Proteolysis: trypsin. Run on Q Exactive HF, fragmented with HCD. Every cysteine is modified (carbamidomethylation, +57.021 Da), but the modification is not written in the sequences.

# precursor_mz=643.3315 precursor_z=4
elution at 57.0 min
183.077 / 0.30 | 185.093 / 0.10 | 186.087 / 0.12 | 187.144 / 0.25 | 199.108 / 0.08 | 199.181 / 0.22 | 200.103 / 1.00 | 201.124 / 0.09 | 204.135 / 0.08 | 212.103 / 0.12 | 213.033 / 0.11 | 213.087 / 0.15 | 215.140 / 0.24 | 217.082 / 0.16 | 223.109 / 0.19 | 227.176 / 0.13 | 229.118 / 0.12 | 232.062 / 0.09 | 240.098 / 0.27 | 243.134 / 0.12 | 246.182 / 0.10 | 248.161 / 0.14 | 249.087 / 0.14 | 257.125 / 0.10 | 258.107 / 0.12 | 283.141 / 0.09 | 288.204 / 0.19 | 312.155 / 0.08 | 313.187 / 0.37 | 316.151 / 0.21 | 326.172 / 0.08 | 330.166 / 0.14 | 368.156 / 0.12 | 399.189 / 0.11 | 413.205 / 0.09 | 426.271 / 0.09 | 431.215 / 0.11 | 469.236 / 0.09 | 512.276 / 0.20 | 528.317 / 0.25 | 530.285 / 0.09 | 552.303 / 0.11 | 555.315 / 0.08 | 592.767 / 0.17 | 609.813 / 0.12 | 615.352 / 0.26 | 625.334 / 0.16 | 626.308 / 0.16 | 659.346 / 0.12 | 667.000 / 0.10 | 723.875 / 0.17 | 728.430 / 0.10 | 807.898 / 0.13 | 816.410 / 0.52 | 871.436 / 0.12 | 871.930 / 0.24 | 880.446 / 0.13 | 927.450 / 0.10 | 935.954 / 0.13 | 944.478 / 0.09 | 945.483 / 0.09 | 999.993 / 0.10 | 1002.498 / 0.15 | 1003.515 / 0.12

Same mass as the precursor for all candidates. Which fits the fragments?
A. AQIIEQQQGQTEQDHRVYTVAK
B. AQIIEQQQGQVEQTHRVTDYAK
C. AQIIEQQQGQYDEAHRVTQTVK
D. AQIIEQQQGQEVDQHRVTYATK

D, namely AQIIEQQQGQEVDQHRVTYATK. Matching the b and y ions to the spectrum gives 8 for A, 9 for B, 9 for C and 12 for D.

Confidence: confident, 99%
Labelled peaks:
183.077 → b2-NH3
200.103 → b2
248.161 → y2
313.187 → b3
426.271 → b4
552.303 → y9 2+
555.315 → b5
609.813 → y10 2+
659.346 → y11 2+
723.875 → y12 2+
807.898 → y14-NH3 2+
816.410 → y14 2+
871.436 → y15-H2O 2+
871.930 → y15-NH3 2+
880.446 → y15 2+
935.954 → b16-H2O 2+
944.478 → y16 2+
999.993 → y17-NH3 2+